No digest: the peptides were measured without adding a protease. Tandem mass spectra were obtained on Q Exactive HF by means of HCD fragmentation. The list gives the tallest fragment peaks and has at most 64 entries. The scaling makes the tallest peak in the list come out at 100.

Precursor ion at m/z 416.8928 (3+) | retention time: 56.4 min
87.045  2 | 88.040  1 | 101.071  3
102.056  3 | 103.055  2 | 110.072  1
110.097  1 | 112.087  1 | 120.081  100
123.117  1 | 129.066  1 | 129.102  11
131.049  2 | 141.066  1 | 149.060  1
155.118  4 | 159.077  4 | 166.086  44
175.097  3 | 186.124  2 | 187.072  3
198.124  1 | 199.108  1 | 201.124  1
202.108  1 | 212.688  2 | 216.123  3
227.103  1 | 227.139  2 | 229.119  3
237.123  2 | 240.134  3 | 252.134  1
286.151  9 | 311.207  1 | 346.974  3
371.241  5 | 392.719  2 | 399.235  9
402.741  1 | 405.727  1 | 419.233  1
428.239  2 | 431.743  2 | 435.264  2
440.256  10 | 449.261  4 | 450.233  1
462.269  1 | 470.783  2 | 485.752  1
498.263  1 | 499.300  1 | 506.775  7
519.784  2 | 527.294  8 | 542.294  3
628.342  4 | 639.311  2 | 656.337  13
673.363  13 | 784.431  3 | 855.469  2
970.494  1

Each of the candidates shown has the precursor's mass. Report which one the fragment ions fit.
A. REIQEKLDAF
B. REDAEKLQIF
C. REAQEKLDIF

A
Matched fragment ions of the b and y series: 11 for A, 5 for B and 7 for C.

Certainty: secure, 99%
Ion assignments: 88.040 is immonium D | 101.071 is immonium Q | 102.056 is immonium E | 112.087 is immonium R-NH3 | 120.081 is immonium F | 159.077 is DA-CO internal | 166.086 is y1 | 187.072 is DA internal | 201.124 is LD-CO internal | 229.119 is LD internal | 237.123 is y2 | 286.151 is b2 | 371.241 is a3 | 392.719 is b6++ | 399.235 is b3 | 440.256 is b7-H2O++ | 449.261 is b7++ | 498.263 is b8-NH3++ | 499.300 is a4 | 506.775 is b8++ | 527.294 is b4 | 542.294 is b9++ | 628.342 is a5 | 639.311 is b5-NH3 | 656.337 is b5 | 784.431 is b6